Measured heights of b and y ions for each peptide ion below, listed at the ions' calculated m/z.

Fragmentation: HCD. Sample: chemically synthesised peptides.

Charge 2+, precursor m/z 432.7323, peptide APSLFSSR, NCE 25
* 169.097: 0.16 b2
* 248.629: 0.01 y4²⁺
* 256.129: 0.07 b3
* 262.151: 0.01 y2
* 349.183: 0.11 y3
* 369.213: 0.04 b4
* 397.214: 1.00 y7²⁺
* 496.251: 0.37 y4
* 609.336: 0.14 y5
* 696.367: 0.49 y6
* 793.420: 0.05 y7

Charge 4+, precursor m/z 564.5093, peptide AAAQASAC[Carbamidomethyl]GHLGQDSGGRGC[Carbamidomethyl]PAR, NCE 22
* 143.081: 0.17 b2
* 214.119: 0.10 b3
* 342.177: 0.10 b4
* 413.214: 0.07 b5
* 459.222: 0.10 y9²⁺
* 508.908: 0.02 y15³⁺
* 560.261: 0.19 y5
* 562.251: 0.05 y16³⁺
* 585.930: 0.12 y17³⁺
* 614.941: 0.57 y18³⁺
* 638.620: 1.00 y19³⁺
* 681.306: 0.36 y20³⁺
* 704.985: 0.64 y21³⁺
* 728.664: 0.02 y22³⁺

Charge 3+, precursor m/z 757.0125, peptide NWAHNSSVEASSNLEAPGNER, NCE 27
* 175.119: 0.07 y1
* 286.643: 0.18 y5²⁺
* 301.130: 0.04 b2
* 322.162: 0.04 y6²⁺
* 475.226: 0.04 y4
* 513.225: 0.26 b9²⁺
* 548.744: 0.16 b10²⁺
* 572.279: 1.00 y5
* 592.260: 0.09 b11²⁺
* 643.316: 0.68 y6
* 692.797: 0.08 b13²⁺
* 710.300: 0.04 b6
* 749.339: 0.39 b14²⁺
* 772.358: 0.88 y7
* 797.333: 0.08 b7
* 813.861: 0.04 b15²⁺
* 885.442: 0.22 y8
* 896.401: 0.16 b8
* 949.435: 0.04 y18²⁺
* 999.485: 0.19 y9
* 1025.443: 0.18 b9
* 1086.517: 0.09 y10
* 1096.481: 0.14 b10
* 1173.549: 0.08 y11
* 1183.513: 0.09 b11
* 1244.587: 0.05 y12
* 1270.545: 0.03 b12
* 1384.588: 0.06 b13

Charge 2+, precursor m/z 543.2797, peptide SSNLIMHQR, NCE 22
* 175.071: 0.05 b2
* 175.119: 0.09 y1
* 289.114: 0.26 b3
* 303.178: 0.23 y2
* 402.198: 0.52 b4
* 440.236: 0.35 y3
* 456.248: 0.52 y7²⁺
* 499.764: 0.13 y8²⁺
* 515.282: 0.23 b5
* 571.277: 1.00 y4
* 646.323: 0.07 b6
* 684.361: 0.79 y5
* 783.382: 0.09 b7
* 797.445: 0.18 y6

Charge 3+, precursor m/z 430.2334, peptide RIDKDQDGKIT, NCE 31
* 120.066: 0.47 y1
* 233.150: 0.11 y2
* 270.192: 0.12 b2
* 314.674: 0.42 b5²⁺
* 378.704: 0.06 b6²⁺
* 385.219: 0.79 b3
* 418.266: 0.12 y4
* 436.217: 0.12 b7²⁺
* 464.728: 0.12 b8²⁺
* 513.314: 0.18 b4
* 528.775: 1.00 b9²⁺
* 533.293: 0.13 y5
* 585.317: 0.13 b10²⁺
* 628.341: 0.35 b5
* 756.400: 0.11 b6
* 871.427: 0.23 b7
* 928.448: 0.26 b8
* 1056.543: 0.04 b9